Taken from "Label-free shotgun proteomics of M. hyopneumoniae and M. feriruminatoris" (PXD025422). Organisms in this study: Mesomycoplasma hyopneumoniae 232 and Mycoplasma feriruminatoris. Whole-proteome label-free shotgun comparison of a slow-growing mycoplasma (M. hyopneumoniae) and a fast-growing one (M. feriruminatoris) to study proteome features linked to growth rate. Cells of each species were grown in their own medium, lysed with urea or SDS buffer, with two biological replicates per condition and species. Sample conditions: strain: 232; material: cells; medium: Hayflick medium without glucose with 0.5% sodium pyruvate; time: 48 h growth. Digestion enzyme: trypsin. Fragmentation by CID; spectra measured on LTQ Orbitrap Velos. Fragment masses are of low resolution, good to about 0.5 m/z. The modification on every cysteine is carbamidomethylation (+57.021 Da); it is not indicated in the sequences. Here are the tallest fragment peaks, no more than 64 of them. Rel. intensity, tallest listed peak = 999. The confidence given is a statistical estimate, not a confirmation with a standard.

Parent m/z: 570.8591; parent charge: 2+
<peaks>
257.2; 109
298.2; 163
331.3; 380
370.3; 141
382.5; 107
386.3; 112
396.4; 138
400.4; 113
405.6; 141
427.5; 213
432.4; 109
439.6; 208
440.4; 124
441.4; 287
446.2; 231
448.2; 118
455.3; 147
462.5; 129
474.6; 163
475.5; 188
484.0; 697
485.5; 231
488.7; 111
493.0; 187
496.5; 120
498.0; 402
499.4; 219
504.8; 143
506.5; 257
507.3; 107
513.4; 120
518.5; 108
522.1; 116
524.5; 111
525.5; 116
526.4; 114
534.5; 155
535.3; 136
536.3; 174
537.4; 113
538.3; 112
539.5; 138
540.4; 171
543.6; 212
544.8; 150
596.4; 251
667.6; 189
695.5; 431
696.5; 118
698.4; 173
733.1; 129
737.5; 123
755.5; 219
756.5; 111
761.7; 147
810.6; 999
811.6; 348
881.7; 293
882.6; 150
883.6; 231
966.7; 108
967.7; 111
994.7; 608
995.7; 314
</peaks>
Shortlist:
1) TRKPIVDALK (very high, 98%)
Molecular formula: C51H93N15O14
Calculated monoisotopic mass: 1139.7026 Da
Explained intensity: 39%
Bonds covered: 6 of 9
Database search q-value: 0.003
Protein: Chaperone protein DnaK (dnaK, Q49539)
Measured neutral mass: 1139.704 Da
Fragment matches:
ion	m/z
b(7)+	810.6
b(9)+	994.7
b(6)+	695.5
b(9)++	498.0
y(3)+	331.3
b(7)+ iso1	811.6
b(9)+ iso1	995.7
b(5)+	596.4
y(4)+	446.2
y(8)+	883.6
y(7)+	755.5
a(4)+	455.3
y(7)-H2O+	737.5
b(6)+ iso1	696.5
b(3)+	386.3
y(7)+ iso1	756.5